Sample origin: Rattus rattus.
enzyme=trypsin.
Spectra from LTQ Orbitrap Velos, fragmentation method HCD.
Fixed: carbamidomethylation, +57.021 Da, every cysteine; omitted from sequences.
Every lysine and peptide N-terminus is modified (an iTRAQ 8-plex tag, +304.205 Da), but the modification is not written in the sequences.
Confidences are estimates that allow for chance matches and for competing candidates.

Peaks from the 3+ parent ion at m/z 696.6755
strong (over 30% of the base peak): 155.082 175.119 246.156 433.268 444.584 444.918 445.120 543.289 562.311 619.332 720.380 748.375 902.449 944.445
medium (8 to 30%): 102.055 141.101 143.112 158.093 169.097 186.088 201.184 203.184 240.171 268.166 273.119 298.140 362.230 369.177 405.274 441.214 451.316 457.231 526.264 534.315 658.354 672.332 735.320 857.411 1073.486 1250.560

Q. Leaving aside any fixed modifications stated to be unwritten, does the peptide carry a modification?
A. Modifications to report: none.

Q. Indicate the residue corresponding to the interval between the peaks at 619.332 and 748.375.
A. Gap: 129.043 | Match: glutamate (E) | Residue mass: 129.043

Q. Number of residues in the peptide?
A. The peptide has 18 residues.

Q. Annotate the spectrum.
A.
- 102.055: imm(E)
- 141.101: int(PA-CO)
- 155.082: int(PG)
- 158.093: y1-NH3
- 169.097: int(PA)
- 175.119: y1
- 186.088: int(GQ)
- 246.156: y2
- 268.166: int(PGI)
- 273.119: int(SGQ)
- 298.140: int(EPA)
- 362.230: b1
- 369.177: int(PAEA)
- 405.274: a2
- 433.268: b2
- 526.264: y5-NH3
- 534.315: a3
- 543.289: y5
- 562.311: b3
- 619.332: b4
- 672.332: y6
- 720.380: a5
- 748.375: b5
- 857.411: y8
- 902.449: b7
- 944.445: y9
- 1073.486: y10

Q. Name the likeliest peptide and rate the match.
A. GAEGEPGIESGQEPAEAR - confident

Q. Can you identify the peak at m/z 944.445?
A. The identity of the m/z 944.445 peak is y9: the last 9 residues (SGQEPAEAR), charge 1+.

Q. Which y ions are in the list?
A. y1, y2, y5, y6, y8, y9 and y10.

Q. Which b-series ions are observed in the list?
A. b1, b2, b3, b4, b5 and b7.